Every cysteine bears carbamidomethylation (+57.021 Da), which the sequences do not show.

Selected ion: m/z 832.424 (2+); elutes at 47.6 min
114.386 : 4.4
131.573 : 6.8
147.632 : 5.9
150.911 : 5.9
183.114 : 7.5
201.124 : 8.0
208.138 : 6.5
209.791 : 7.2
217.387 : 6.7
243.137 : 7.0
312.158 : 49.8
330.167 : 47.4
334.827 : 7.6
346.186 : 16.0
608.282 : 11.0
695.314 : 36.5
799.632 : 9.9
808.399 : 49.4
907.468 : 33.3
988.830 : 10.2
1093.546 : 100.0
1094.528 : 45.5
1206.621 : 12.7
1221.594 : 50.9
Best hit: LSEIQGEVLSFDGNR
Confidence: 0.99
Modified residues: none; Theoretical neutral mass: 1662.8213 Da; Matched intensity: 58%; Backbone bonds with an ion: 8 of 14; Protein match: BAG family molecular chaperone regulator 5 (BAG5, Q9UL15); Residues: 376-390; Neutral mass: 1662.833 Da; Residues whose order the peaks leave open: L1-S2, Q5-E7, F11-D12, G13-R15
Peaks accounted for:
- 346.186: y3
- 608.282: y5
- 695.314: y6
- 808.399: y7
- 907.468: y8
- 1221.594: y11
- 201.124: b2
- 330.167: b3
- 183.114: b2-H2O
- 312.158: b3-H2O
- 243.137: EI internal

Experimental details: The origin of the sample is Homo sapiens. The data were collected using HCD fragmentation.